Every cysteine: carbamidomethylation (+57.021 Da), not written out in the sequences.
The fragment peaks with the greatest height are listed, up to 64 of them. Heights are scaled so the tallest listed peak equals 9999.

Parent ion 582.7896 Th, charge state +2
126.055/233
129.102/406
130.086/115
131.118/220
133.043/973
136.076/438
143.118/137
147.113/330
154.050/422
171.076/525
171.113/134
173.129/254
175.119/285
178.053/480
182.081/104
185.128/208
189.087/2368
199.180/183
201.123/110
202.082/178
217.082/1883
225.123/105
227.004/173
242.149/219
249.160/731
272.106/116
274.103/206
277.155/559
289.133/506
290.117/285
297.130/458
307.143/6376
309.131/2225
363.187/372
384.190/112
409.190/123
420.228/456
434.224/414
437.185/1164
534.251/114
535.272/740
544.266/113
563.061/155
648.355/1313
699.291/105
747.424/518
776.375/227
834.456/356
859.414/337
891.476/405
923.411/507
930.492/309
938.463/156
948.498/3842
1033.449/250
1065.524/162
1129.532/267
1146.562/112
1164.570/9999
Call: SEGGSVLTATDK (very high)
Modified residues: none
Molecular formula: C47H81N13O21
Precursor mass error: -2.0 ppm
Observed mass: 1163.565 Da
Residues whose order the peaks leave open: S1-E2, T10-D11
Ion assignments:
- 129.102: y1-H2O
- 130.086: y1-NH3
- 147.113: y1
- 189.087: a2
- 202.082: GGS internal
- 217.082: b2
- 274.103: b3
- 363.187: y3
- 434.224: y4
- 535.272: y5
- 648.355: y6
- 747.424: y7
- 834.456: y8
- 891.476: y9
- 930.492: y10-H2O
- 948.498: y10
- 1164.570: precursor

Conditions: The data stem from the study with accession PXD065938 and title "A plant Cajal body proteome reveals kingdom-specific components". The sample is from Nicotiana benthamiana. Sample details: material: leaf nuclear fractions and isolated Cajal bodies; extract: fluorescence-activated sorted nuclei and particles, crosslink reversed; method: label-free, Orbitrap Exploris 480, top20 HCD; pooled peak list. Protease: trypsin. Note that fragments of known charge are reported as if singly charged.